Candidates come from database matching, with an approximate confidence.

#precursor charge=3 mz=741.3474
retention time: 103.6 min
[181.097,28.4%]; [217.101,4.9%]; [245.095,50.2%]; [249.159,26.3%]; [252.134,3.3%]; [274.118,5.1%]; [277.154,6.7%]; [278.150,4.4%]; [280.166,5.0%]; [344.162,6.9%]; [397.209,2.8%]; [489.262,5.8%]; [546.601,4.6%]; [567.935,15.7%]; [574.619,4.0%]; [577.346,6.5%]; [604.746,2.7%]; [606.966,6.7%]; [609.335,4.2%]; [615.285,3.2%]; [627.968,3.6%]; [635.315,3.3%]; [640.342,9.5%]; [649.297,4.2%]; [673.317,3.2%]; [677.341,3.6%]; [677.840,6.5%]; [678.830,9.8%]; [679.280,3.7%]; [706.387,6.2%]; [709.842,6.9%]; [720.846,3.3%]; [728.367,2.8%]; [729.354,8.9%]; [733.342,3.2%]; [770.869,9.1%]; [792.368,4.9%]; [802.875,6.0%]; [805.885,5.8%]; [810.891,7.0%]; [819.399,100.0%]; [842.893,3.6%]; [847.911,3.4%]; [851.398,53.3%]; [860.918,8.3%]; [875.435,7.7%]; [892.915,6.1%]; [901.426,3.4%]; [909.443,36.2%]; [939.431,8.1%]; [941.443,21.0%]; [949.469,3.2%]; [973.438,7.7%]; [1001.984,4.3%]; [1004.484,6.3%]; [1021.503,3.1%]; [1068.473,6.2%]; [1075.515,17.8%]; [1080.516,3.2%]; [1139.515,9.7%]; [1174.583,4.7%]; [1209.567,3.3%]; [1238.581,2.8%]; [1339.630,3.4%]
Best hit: LYPM[Oxidation]PM[Oxidation]TSYERDEVFVGR
Est. probability: 0.99
Alternative assignments: none close
Calculated monoisotopic mass: 2221.0184 Da; Explained intensity: 45%; Backbone bonds with an ion: 9 of 17; Protein match: Aspartate-semialdehyde dehydrogenase (asd, Q8KB62); Protein's organism: Chlorobaculum tepidum; Measured neutral mass: 2221.020 Da
Marked peaks: 819.399 is y14-CH4SO++, 851.398 is y14++, 249.159 is a2+, 941.443 is y16-CH4SO++, 678.830 is y11++, 770.869 is y13-CH4SO++, 729.354 is y12++, 973.438 is y16++, 277.154 is b2+, 577.346 is y5+, 706.387 is y6+, 802.875 is y13++, 489.262 is y8++, 649.297 is y16+++, 842.893 is y14-NH3++, 1339.630 is y11-NH3+, 720.846 is y12-NH3++, 635.315 is y10++

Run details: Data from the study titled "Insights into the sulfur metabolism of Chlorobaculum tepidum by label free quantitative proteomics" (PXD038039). Origin (species): Chlorobaculum tepidum TLS. Recorded for this sample: material: whole cell lysate; time: 40 hours post incubation. The protein sample was treated with trypsin for digestion. The experiment used HCD for fragmentation.